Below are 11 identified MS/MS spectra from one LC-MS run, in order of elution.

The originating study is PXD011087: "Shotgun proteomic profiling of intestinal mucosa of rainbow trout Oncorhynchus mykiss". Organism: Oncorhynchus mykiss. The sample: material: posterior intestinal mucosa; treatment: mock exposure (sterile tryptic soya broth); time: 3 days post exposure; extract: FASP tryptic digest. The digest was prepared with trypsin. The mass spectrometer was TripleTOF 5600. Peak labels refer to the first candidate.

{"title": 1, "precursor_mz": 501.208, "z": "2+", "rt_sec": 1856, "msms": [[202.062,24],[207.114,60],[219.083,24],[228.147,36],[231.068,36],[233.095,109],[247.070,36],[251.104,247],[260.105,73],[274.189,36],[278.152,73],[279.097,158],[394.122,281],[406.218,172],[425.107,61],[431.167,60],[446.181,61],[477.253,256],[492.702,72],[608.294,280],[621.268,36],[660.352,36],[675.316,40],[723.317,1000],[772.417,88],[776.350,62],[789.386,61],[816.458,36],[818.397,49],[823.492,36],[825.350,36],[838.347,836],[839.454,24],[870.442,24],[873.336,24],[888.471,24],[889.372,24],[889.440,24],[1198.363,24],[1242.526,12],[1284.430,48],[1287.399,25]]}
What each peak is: y(2) = 278.15; y(4) = 406.22; y(5) = 477.25; y(6) = 608.29; y(7) = 723.32; y(8) = 838.35; b(2) = 279.10; b(3) = 394.12; a(2) = 251.10; prec-NH3^2 = 492.70; int. MAG = 260.11
Peptide candidates: {"YDDMAGAMK": 0.99}
Monoisotopic mass: 1000.3994 Da; Explained intensity: 73%; Backbone bonds with an ion: 6 of 8; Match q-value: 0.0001; Residues the ladder does not order: G6-A7, M8-K9

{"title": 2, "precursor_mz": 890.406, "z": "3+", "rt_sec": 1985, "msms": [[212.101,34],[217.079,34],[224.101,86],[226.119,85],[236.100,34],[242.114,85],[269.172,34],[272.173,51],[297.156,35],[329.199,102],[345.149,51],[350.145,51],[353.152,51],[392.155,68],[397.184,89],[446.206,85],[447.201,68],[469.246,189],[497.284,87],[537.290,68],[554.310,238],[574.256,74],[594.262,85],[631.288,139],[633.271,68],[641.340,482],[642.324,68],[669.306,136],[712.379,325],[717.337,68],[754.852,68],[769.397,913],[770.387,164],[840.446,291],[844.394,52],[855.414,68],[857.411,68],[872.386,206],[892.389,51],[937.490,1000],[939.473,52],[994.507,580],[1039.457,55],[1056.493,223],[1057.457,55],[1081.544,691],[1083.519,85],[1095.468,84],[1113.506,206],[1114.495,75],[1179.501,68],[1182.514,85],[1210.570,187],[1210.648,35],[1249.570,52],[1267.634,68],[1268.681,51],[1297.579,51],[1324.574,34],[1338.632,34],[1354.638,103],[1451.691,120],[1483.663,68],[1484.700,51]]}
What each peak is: y(2) = 272.17; y(3) = 329.20; y(5) = 497.28; y(6) = 554.31; y(7) = 641.34; y(8) = 712.38; y(9) = 769.40; y(10) = 840.45; y(11) = 937.49; y(11)^2 = 469.25; y(12) = 994.51; y(13) = 1081.54; y(14) = 1210.57; y(16) = 1354.64; y(16)-NH3^2 = 669.31; b(5)-CH4SO = 446.21; b(7)-CH4SO = 631.29; b(14)-H2O = 1297.58; int. GPA = 226.12; int. GPS = 242.11; int. PAGA = 297.16
Peptide candidates: {"GFTGM[+15.9949]QGPPGPSGQSGESGPAGASGPAGPR": 0.85}
Monoisotopic mass: 2668.1936 Da; Explained intensity: 65%; Backbone bonds with an ion: 13 of 29; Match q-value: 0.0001; Residues the ladder does not order: G1-Q14, S15-G16, P26-A27, P29-R30

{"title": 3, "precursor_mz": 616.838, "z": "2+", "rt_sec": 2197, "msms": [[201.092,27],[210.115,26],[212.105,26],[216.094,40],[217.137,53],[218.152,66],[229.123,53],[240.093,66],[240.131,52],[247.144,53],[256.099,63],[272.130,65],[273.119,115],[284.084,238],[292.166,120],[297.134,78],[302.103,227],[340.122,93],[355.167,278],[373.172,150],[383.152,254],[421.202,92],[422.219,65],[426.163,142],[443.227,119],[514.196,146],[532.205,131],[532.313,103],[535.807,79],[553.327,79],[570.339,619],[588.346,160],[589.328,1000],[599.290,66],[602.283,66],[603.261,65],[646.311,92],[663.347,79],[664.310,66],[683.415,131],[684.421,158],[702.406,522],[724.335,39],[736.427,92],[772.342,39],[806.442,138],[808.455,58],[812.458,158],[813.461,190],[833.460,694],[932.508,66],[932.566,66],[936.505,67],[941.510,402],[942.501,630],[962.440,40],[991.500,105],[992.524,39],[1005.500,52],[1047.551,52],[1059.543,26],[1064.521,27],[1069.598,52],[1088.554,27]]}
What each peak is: y(5) = 570.34; y(6) = 683.42; y(7) = 812.46; y(8) = 941.51; y(9) = 1069.60; b(2) = 292.17; b(3) = 421.20; b(5) = 663.35; b(5)-NH3 = 646.31
Peptide candidates: {"YKEELPINAR": 0.98}
Monoisotopic mass: 1231.6561 Da; Explained intensity: 19%; Backbone bonds with an ion: 5 of 9; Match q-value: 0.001; Residues the ladder does not order: P6-R10

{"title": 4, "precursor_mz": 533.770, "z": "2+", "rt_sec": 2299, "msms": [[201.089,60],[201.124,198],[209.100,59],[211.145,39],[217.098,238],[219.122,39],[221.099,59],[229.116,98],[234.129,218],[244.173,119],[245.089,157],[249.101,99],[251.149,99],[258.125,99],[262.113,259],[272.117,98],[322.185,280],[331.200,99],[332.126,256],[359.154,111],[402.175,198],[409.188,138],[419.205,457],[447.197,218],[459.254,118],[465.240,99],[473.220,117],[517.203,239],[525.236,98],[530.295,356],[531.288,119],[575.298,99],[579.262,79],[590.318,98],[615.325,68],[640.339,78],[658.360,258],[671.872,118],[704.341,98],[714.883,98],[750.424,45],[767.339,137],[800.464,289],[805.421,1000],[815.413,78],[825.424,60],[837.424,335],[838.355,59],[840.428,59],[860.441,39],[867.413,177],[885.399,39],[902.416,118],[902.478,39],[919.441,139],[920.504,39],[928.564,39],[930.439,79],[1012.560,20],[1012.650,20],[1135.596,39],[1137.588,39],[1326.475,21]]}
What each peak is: y(3) = 331.20; y(4) = 459.25; y(5) = 530.30; y(6) = 658.36; y(7) = 805.42; b(2) = 262.11; b(3) = 409.19; y(6)-H2O = 640.34; b(2)-NH3 = 245.09; b(8)-H2O = 902.42
Peptide candidates: {"FNFQAQSPK": 0.99}
Monoisotopic mass: 1065.5243 Da; Explained intensity: 30%; Backbone bonds with an ion: 5 of 8; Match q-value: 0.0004; Residues the ladder does not order: F1-N2, S7-K9

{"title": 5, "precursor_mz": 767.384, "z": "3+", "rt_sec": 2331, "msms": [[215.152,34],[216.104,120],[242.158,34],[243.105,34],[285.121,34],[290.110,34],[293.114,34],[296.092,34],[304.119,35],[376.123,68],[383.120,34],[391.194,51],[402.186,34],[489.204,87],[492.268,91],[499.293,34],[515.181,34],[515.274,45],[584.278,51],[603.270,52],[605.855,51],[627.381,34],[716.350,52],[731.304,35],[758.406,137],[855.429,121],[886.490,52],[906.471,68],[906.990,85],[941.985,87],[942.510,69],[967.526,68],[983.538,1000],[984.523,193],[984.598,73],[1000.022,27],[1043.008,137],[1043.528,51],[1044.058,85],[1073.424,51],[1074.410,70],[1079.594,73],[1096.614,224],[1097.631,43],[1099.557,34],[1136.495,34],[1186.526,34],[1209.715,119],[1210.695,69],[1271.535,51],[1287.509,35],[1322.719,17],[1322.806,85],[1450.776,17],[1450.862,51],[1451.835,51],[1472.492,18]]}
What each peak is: y(7) = 886.49; y(8) = 983.54; y(8)^2 = 492.27; y(9) = 1096.61; y(10) = 1209.72; y(11) = 1322.81; y(12) = 1450.86; y(15)^2 = 906.47; y(16)^2 = 941.99; y(18)^2 = 1043.01; y(4)-NH3 = 499.29; y(9)-NH3 = 1079.59; b(3)-H2O = 285.12; b(10)-H2O = 1073.42; b(10)-NH3 = 1074.41; b(11)-H2O = 1186.53; int. QN = 243.11
Peptide candidates: {"NTSDANSC[+57.0215]QIIIPQNQVNRK": 0.90}
Monoisotopic mass: 2299.1339 Da; Explained intensity: 50%; Backbone bonds with an ion: 9 of 19; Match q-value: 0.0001; Residues the ladder does not order: N1-T2, S3-D4, N6-C8, Q14-K20

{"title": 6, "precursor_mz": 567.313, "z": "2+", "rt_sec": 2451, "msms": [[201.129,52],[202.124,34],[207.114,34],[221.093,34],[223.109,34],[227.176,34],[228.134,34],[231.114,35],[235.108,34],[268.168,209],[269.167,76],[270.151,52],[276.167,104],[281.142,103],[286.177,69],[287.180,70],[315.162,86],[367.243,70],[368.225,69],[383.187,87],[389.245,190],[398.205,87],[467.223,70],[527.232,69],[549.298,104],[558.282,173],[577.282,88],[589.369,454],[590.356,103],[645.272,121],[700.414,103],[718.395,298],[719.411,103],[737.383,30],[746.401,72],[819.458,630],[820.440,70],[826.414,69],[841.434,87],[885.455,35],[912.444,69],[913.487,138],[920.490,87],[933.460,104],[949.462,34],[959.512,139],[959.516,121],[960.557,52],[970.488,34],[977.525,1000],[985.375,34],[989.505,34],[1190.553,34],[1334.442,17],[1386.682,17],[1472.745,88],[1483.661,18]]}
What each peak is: y(2) = 276.17; y(3) = 389.25; y(5) = 589.37; y(6) = 718.40; y(7) = 819.46; y(8) = 920.49; y(9) = 977.53; b(4) = 315.16; b(10) = 959.51; y(5)-H2O^2 = 286.18; y(9)-H2O = 959.52; b(5)-H2O = 398.21; int. IL = 227.18
Peptide candidates: {"GVGTTESILTR": 0.99}
Monoisotopic mass: 1132.6088 Da; Explained intensity: 52%; Backbone bonds with an ion: 8 of 10; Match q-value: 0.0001; Residues the ladder does not order: G1-V2, S7-I8

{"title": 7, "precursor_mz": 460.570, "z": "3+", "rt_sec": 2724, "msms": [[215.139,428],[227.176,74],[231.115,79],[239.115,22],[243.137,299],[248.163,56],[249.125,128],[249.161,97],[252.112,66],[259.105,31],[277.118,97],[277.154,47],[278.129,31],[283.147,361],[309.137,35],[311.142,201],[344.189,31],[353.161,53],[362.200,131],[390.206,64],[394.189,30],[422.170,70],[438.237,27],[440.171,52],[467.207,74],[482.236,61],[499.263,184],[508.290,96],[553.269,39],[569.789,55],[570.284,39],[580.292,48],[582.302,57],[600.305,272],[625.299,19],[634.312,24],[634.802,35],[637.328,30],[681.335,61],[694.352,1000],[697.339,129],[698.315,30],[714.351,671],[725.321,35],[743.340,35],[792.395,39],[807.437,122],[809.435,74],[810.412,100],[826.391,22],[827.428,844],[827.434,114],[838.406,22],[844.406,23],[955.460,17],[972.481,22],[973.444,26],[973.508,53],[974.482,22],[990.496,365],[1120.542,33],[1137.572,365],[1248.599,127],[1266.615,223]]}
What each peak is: y(2) = 248.16; y(3) = 362.20; y(4) = 499.26; y(5) = 600.31; y(6) = 714.35; y(7) = 827.43; y(8) = 990.50; y(9) = 1137.57; y(10) = 1266.62; b(2) = 243.14; b(3) = 390.21; b(4) = 553.27; y(3)-H2O = 344.19; y(4)-NH3 = 482.24; y(5)-H2O = 582.30; y(6)-NH3 = 697.34; y(7)-H2O = 809.44; y(7)-NH3 = 810.41; y(8)-H2O = 972.48; y(9)-NH3 = 1120.54; y(10)-H2O = 1248.60; y(10)-NH3^2 = 625.30; a(2) = 215.14; int. TH = 239.12; int. EF-CO = 249.13; int. YL-CO = 249.16; int. HN = 252.11; int. EF = 277.12; int. YL = 277.15; int. FY-CO = 283.15; int. FY = 311.14
Peptide candidates: {"IEFYLNTHNTK": 0.99}
Monoisotopic mass: 1378.6881 Da; Explained intensity: 60%; Backbone bonds with an ion: 9 of 10; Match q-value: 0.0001; Residues the ladder does not order: T10-K11

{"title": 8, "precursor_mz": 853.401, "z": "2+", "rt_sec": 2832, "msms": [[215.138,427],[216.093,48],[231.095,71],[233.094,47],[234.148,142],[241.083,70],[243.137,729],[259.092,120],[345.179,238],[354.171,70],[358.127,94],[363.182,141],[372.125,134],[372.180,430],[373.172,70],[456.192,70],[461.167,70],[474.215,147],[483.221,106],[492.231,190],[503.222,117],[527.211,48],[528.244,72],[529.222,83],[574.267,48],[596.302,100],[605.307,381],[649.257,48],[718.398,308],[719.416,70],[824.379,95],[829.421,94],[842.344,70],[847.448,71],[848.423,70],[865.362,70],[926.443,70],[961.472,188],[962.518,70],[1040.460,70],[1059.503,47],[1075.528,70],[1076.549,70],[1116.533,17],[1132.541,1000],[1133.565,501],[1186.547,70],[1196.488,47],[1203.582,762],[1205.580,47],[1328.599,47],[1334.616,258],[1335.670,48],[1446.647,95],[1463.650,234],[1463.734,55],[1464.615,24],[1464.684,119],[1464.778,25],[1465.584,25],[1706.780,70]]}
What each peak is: y(2) = 234.15; y(3) = 363.18; y(4) = 492.23; y(5) = 605.31; y(6) = 718.40; y(7) = 847.45; y(8) = 961.47; y(9) = 1075.53; y(10) = 1132.54; y(11) = 1203.58; y(12) = 1334.62; y(13) = 1463.65; b(2) = 243.14; b(3) = 372.18; b(4) = 503.22; y(3)-H2O = 345.18; y(4)-H2O = 474.22; y(7)-H2O = 829.42; y(11)-NH3 = 1186.55; y(13)-NH3 = 1446.65; b(3)-H2O = 354.17; b(8)-NH3 = 842.34; a(2) = 215.14; int. EE-H2O = 241.08; int. EE = 259.09; int. EEMA = 461.17
Peptide candidates: {"LEEMAGNNELLEESK": 0.99}
Monoisotopic mass: 1704.7876 Da; Explained intensity: 71%; Backbone bonds with an ion: 12 of 14; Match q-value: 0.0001; Residues the ladder does not order: L1-E2, S14-K15

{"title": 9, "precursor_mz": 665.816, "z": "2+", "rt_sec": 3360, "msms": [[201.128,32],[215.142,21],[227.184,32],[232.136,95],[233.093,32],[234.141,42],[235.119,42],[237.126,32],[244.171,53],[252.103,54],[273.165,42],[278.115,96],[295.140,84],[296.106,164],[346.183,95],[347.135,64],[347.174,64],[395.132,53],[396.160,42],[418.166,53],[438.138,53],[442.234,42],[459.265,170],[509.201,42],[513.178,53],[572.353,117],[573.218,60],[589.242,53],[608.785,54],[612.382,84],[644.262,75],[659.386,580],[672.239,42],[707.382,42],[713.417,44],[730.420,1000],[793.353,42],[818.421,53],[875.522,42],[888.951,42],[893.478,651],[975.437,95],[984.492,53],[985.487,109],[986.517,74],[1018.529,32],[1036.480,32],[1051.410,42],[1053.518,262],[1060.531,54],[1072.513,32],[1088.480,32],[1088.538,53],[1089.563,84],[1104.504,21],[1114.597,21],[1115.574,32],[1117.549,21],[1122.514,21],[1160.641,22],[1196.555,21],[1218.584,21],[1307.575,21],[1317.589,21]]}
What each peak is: y(2) = 232.14; y(3) = 346.18; y(4) = 459.27; y(5) = 572.35; y(6) = 659.39; y(7) = 730.42; y(8) = 893.48; y(9) = 1053.52; y(10)^2 = 608.79; b(3) = 278.12; b(4) = 438.14; b(6) = 672.24; y(4)-NH3 = 442.23; y(9)-NH3 = 1036.48
Peptide candidates: {"GGYC[+57.0215]YASLLNGR": 0.99}
Monoisotopic mass: 1329.6136 Da; Explained intensity: 58%; Backbone bonds with an ion: 9 of 11; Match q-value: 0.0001; Residues the ladder does not order: G11-R12

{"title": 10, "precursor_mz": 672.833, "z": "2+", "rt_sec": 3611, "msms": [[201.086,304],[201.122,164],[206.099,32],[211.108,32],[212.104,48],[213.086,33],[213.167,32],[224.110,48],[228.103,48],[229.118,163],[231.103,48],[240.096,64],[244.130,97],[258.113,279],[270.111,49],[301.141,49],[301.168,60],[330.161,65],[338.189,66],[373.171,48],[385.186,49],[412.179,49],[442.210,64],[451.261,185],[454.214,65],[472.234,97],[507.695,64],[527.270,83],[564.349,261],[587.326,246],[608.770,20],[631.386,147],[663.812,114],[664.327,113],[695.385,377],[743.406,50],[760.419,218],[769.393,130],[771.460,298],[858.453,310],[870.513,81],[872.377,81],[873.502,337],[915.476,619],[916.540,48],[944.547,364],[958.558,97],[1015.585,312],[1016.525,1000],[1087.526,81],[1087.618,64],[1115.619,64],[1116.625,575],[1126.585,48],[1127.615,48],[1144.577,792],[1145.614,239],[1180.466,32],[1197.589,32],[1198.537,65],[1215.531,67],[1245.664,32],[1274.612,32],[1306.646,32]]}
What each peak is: y(3) = 451.26; y(4) = 564.35; y(5) = 695.39; y(6) = 858.45; y(7) = 915.48; y(8) = 1016.53; y(10) = 1144.58; b(2) = 201.09; b(3) = 258.11; y(10)-H2O = 1126.59; b(3)-H2O = 240.10; b(5)-H2O = 412.18; prec-NH3^2 = 664.33
Peptide candidates: {"AEGATGYMLLYR": 0.99}
Monoisotopic mass: 1343.6544 Da; Explained intensity: 45%; Backbone bonds with an ion: 8 of 11; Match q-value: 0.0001; Residues the ladder does not order: A1-E2, L10-R12

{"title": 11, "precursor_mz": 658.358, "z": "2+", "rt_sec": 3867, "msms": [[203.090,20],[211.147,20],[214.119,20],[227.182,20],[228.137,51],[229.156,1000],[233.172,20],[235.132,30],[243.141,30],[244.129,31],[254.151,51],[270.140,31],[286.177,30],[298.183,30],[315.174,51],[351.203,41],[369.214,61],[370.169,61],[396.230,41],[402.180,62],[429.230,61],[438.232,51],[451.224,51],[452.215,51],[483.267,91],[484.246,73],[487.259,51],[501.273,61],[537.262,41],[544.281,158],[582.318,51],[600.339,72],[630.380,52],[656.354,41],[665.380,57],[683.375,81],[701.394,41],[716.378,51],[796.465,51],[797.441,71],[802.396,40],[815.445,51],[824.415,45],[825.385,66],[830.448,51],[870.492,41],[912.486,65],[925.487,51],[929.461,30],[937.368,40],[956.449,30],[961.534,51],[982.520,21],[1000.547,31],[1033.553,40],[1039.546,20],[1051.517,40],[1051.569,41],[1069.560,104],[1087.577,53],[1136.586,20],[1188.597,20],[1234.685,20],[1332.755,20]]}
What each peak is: y(2) = 229.16; y(7) = 716.38; y(8) = 815.45; b(3) = 228.14; b(4) = 315.17; b(6) = 501.27; b(7) = 600.34; b(8) = 701.39; b(11) = 1000.55; b(12) = 1087.58; y(2)-H2O = 211.15; y(3)-H2O = 298.18; y(5)-H2O = 484.25; y(8)-H2O = 797.44; b(6)-H2O = 483.27; b(8)-H2O = 683.38; b(9)-H2O = 796.47; b(11)-H2O = 982.52; b(12)-H2O = 1069.56; int. SVV = 286.18
Peptide candidates: {"LGGSSVVTLEGSPI": 0.90}
Monoisotopic mass: 1314.7031 Da; Explained intensity: 51%; Backbone bonds with an ion: 7 of 13; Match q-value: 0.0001; Residues the ladder does not order: L1-G3, S5-V6, L9-G11, P13-I14